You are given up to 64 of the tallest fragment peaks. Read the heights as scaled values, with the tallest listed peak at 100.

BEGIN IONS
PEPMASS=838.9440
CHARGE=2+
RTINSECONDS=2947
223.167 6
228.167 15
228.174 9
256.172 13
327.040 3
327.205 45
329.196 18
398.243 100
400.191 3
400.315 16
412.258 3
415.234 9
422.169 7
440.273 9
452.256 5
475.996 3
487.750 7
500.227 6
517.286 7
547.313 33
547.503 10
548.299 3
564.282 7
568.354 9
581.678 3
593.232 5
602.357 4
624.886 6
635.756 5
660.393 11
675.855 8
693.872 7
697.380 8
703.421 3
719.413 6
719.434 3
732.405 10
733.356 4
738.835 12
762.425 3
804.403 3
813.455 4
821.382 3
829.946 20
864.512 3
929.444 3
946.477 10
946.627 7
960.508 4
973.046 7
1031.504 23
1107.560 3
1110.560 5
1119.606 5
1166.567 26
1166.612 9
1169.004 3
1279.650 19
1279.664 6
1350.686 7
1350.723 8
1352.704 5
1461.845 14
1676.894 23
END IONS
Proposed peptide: [+57.0215]-VVAALGYDNGIFAPGR
ID confidence: 40%
Annotation:
- a2, 228.174
- b2, 256.172
- b3, 327.205
- y3, 329.196
- b4, 398.243
- y5, 547.313
- b6, 568.354
- y6, 660.393
- y13 2+, 675.855
- prec-H2O 2+, 829.946
- y9-NH3, 929.444
- y9, 946.477
- y11, 1166.567
- y12, 1279.650
- y13, 1350.686
- prec, 1676.894

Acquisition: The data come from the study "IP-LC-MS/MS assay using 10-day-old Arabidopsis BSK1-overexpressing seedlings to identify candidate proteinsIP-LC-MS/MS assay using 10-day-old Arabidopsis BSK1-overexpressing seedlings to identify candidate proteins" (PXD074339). The sample originates from Arabidopsis thaliana. Sample details: material: seedlings; time: 10 days; extract: anti-GFP immunoprecipitation. Digestion was done with trypsin. The peptide ions were fragmented by CID; the mass spectrometer was timsTOF Pro.